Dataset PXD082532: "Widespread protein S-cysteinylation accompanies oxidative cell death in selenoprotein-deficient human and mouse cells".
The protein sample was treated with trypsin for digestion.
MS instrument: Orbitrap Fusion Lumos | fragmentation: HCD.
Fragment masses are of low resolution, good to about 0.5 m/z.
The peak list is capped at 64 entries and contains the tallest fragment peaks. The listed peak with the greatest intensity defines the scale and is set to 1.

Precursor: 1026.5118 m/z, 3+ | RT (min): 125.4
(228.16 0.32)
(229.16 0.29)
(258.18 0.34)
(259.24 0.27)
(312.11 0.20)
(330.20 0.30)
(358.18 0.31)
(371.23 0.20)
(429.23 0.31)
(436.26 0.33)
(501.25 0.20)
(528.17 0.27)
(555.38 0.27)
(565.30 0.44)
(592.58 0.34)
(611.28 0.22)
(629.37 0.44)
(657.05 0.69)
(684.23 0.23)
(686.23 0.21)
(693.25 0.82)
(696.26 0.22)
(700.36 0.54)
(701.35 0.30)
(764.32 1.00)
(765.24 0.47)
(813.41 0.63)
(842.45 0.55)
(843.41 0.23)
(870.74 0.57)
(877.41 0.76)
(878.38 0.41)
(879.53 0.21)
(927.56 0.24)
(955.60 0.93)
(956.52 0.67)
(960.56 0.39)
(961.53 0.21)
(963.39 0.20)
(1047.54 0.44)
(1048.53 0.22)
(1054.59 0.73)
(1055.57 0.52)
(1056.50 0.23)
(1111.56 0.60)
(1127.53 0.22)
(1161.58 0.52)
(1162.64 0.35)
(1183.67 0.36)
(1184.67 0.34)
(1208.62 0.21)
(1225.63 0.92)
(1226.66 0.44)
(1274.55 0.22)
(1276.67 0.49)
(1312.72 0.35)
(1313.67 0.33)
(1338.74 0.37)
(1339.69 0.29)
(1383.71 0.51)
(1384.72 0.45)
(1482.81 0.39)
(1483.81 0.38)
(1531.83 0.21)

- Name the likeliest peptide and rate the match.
  1. KLNSGDNLIVEEAVQELNSFLAQENM[+15.9949]R (near certain)

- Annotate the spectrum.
  436.26 y3; 565.30 y4; 693.25 y5; 764.32 y6; 877.41 y7; 1111.56 y9; 1225.63 y10; 1338.74 y11; 842.45 b8; 955.60 b9; 1054.59 b10; 528.17 b10++; 1183.67 b11; 592.58 b11++; 1312.72 b12; 657.05 b12++; 1383.71 b13; 1482.81 b14; 870.74 b16++; 1208.62 y10-NH3; 765.24 y6 13C; 843.41 b8 13C; 878.38 y7 13C; 956.52 b9 13C; 1055.57 b10 13C; 1184.67 b11 13C; 1226.66 y10 13C; 1313.67 b12 13C; 1339.69 y11 13C; 1384.72 b13 13C; 1483.81 b14 13C

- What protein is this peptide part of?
  E3 ubiquitin-protein ligase BRE1A (RNF20, Q5VTR2, Homo sapiens), residues 205 to 231.

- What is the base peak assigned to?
  The ion at m/z 764.32 is y6, corresponding to the last 6 residues (AQENMR), charge 1+.

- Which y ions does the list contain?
  y3, y4, y5, y6, y7, y9, y10 and y11.

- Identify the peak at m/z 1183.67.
  The annotation at m/z 1183.67 is b11, which stands for the first 11 residues (KLNSGDNLIVE), charge 1+.